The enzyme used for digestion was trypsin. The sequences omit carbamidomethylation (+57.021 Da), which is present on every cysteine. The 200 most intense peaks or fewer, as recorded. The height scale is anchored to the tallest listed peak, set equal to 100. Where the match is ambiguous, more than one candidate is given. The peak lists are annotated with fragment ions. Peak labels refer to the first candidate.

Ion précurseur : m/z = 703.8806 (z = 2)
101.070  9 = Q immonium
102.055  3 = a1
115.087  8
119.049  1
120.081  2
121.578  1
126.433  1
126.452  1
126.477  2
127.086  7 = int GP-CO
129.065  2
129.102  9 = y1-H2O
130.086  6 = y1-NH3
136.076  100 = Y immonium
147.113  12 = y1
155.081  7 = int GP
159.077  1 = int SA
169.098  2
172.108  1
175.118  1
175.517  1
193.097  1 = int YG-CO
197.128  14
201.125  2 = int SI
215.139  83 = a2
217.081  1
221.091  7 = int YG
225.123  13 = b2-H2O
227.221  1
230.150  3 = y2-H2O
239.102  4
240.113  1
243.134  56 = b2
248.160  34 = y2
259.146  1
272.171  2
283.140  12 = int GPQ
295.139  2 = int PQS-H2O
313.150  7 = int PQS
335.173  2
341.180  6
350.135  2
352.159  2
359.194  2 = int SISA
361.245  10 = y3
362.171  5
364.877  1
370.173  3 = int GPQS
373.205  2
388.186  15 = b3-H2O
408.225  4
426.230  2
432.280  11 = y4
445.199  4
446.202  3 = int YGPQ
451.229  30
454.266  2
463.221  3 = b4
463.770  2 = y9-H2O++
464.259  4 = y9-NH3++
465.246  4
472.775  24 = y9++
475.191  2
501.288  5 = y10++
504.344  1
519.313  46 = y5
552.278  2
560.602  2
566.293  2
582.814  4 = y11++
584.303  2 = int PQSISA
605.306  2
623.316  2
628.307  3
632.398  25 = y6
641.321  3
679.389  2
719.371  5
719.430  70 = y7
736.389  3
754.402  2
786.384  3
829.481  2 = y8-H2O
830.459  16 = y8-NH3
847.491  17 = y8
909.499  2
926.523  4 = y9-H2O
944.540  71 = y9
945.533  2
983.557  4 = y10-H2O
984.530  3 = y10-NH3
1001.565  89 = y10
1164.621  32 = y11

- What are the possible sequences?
  ELYGPQSISAITK
Confidence: very strong

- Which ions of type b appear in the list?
  b2 and b4.

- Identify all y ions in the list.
  y1, y2, y3, y4, y5, y6, y7, y8, y9, y10 and y11.